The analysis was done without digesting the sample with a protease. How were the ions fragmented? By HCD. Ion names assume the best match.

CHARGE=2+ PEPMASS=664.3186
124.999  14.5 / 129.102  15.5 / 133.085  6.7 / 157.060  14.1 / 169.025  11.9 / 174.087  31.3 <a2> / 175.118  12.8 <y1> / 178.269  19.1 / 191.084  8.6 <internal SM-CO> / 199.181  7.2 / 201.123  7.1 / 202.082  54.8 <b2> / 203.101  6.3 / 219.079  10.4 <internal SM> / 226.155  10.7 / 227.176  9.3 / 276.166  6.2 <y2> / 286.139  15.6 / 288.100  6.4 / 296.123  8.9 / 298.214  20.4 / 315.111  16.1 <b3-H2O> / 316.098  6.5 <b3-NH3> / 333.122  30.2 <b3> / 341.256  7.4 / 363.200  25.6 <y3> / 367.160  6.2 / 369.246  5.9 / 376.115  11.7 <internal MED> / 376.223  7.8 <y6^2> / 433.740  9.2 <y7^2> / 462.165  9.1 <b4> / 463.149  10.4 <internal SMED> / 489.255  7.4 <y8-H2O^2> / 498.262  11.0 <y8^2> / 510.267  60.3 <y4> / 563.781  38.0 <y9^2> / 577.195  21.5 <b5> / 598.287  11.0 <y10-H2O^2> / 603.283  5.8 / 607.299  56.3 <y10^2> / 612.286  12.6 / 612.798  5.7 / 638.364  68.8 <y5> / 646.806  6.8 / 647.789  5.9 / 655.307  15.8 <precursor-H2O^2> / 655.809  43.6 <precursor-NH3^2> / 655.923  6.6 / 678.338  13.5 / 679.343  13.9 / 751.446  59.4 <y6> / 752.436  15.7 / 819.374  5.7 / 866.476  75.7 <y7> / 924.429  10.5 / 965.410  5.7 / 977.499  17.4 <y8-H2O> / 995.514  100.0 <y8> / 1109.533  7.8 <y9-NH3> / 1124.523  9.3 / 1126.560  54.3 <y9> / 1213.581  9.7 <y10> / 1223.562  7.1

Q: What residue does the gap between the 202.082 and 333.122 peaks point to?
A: The distance between the peaks is 131.040, which fits the residue mass of methionine (M), 131.040.

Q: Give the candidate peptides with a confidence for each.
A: {"NSMEDIKFSTR": "99%"}

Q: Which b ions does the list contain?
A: b2, b3, b4 and b5.

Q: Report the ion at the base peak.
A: m/z 995.514 is due to y8, that is, the last 8 residues (EDIKFSTR), charge 1+.

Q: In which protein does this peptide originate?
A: Chloride intracellular channel protein 4 (CLIC4, Q9Y696), residues 166 to 176.